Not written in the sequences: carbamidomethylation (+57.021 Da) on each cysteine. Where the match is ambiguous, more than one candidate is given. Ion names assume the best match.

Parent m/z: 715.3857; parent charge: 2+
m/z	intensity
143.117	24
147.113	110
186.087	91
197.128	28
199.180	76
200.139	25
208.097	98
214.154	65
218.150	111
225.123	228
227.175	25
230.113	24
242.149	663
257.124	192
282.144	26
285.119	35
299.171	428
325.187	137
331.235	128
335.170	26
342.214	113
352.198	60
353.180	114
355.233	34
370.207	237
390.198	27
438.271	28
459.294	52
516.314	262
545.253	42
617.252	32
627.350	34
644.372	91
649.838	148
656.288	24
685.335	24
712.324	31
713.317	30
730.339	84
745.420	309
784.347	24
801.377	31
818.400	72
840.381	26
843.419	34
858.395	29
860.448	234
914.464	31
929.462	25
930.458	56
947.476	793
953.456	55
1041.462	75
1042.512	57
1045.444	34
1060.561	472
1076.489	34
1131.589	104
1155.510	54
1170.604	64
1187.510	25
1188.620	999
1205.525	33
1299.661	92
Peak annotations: 147.113 = y1 +K, 218.150 = y2 +A, 331.235 = y3 +L, 459.294 = y4 +Q, 516.314 = y5 +G, 644.372 = y6 +Q, 745.420 = y7 +T, 860.448 = y8 +D, 947.476 = y9 +S, 1060.561 = y10 +L, 1131.589 = y11 +A, 1188.620 = y12 +G, 242.149 = b2 +LQ, 299.171 = b3 +G, 370.207 = b4 +A, 914.464 = b9, 200.139 = y2-18, 627.350 = y6-17, 843.419 = y8-17, 929.462 = y9-18, 930.458 = y9-17, 1170.604 = y12-18, 1299.661 = y13-17, 649.838 = y13-18^2+, 225.123 = b2-17, 282.144 = b3-17, 352.198 = b4-18, 353.180 = b4-17, 214.154 = a2, 342.214 = a4, 186.087 = int QG, 230.113 = int TQ, 257.124 = int QGA
Top candidate: LQGALSDTQGQLAK
Match confidence: 99%
Elemental formula: C60H104N18O22
Calculated mass: 1428.7573 Da
Mass error: -0.3 ppm
Matched intensity: 83%
Protein: Microtubule binding protein (Bd1167, Q6MNS1)
Taxon: Bdellovibrio bacteriovorus
Precursor neutral mass: 1428.757 Da
Order not shown by the fragments: L1-Q2

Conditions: Digestion of the proteins employed trypsin. Ions fragmented via HCD.